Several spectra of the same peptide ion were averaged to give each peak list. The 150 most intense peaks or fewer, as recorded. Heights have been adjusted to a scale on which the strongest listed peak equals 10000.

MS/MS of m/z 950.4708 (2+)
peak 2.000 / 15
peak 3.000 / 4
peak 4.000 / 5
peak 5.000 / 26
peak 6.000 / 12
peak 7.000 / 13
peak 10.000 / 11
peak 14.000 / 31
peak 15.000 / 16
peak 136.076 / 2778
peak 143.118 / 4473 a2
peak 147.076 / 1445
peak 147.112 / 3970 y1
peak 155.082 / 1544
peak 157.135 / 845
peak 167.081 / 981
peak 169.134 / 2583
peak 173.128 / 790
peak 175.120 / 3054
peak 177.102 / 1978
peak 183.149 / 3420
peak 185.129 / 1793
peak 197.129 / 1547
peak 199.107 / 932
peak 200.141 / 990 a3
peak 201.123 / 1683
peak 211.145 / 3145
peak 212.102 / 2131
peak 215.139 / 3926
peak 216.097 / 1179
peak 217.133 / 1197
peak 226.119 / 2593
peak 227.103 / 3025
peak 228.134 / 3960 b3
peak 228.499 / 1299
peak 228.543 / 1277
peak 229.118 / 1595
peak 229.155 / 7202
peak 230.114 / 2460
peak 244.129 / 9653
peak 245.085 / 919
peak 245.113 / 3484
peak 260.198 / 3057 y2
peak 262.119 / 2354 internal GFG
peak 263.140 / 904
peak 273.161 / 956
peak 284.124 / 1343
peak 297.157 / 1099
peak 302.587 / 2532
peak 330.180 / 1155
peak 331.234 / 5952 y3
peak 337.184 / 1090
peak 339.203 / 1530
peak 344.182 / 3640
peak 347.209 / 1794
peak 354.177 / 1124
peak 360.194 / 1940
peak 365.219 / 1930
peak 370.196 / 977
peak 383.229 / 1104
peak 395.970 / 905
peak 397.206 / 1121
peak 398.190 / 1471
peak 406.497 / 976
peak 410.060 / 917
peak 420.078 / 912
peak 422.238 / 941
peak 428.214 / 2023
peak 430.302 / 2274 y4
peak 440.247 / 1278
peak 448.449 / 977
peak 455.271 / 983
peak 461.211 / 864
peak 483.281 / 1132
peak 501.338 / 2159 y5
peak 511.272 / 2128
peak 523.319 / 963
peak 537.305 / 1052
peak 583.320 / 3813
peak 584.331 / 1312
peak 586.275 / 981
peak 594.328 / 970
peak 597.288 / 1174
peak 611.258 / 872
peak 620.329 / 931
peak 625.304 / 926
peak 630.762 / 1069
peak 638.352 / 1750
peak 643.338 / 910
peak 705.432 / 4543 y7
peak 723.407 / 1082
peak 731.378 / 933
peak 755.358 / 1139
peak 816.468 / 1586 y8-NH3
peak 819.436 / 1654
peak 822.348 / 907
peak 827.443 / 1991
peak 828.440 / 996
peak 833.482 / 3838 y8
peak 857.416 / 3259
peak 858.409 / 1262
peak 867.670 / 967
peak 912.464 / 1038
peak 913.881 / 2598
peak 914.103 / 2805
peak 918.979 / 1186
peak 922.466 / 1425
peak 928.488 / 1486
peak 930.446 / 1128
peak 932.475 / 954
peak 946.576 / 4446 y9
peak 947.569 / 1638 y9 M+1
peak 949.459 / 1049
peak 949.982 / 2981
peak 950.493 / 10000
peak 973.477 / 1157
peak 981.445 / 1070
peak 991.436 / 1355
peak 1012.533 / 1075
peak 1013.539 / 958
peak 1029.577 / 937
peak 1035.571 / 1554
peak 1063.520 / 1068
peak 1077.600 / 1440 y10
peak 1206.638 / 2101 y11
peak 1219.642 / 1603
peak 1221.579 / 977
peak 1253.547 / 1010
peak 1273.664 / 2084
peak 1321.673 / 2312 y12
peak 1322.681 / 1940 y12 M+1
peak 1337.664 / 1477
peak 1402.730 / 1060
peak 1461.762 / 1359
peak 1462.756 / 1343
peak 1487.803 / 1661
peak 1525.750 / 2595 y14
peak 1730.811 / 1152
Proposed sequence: GIGFGM[+15.9949]DEMLQGFAVALK [98%]
Modifications: oxidation on M6 | Elemental formula: C85H134N20O25S2 | Monoisotopic mass: 1898.9270 Da | Protein match: Glutathione reductase (gor, P06715) | Position in protein: 407-424 | Species: Escherichia coli

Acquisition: Species sampled: Escherichia coli. Which fragmentation method? HCD.